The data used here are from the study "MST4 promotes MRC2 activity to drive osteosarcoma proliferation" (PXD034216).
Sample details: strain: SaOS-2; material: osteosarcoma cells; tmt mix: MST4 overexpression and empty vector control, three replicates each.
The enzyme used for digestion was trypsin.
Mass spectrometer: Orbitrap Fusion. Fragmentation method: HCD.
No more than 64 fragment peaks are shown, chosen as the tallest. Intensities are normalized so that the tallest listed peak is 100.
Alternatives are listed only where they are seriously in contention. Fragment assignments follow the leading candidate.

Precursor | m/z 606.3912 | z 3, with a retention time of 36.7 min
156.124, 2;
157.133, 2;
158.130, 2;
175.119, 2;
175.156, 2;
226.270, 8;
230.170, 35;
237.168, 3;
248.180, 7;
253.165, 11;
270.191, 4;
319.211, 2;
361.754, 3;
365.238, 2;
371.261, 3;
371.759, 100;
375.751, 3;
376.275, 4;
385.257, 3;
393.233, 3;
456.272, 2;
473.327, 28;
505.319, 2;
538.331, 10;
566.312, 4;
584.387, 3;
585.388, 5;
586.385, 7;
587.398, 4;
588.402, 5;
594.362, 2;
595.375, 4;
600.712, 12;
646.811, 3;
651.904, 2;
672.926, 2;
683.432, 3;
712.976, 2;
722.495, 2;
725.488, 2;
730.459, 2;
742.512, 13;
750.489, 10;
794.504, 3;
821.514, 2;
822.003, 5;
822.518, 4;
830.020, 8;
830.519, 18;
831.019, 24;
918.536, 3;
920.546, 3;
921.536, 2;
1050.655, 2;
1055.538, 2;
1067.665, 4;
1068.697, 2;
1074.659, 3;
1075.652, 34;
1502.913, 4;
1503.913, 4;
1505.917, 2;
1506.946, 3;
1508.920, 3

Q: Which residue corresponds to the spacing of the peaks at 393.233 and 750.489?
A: Observed difference: 357.256. Matching residue: lysine (K) with a TMT 6/10/11-plex tag. Residue mass: 357.258.

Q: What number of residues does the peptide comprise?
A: It contains 9 residues.

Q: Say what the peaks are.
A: whole tag 230.170, y2²⁺ 237.168, int LR 270.191, a1 365.238, y4²⁺ 371.759, b2²⁺ 375.751, y1 376.275, b1 393.233, y2 473.327, b5²⁺ 538.331, precursor-NH3³⁺ 600.712, b7²⁺ 672.926, int K[TMT6plex]PLD 683.432, y8²⁺ 712.976, a2 722.495, y4-NH3 725.488, y4 742.512, b2 750.489, b3-NH3 830.519, y7-NH3 1050.655, y7 1067.665, b5 1075.652

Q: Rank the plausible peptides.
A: [TMT6plex]-YK[TMT6plex]PLDLRPK[TMT6plex]
How sure: 99%

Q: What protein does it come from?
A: Large ribosomal subunit protein uL29 (RPL35, P42766), residues 78 to 86.

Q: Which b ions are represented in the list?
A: b1, b2, b5 and b7.

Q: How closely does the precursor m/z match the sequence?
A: Theoretical m/z 606.3921; mass error -1.4 ppm.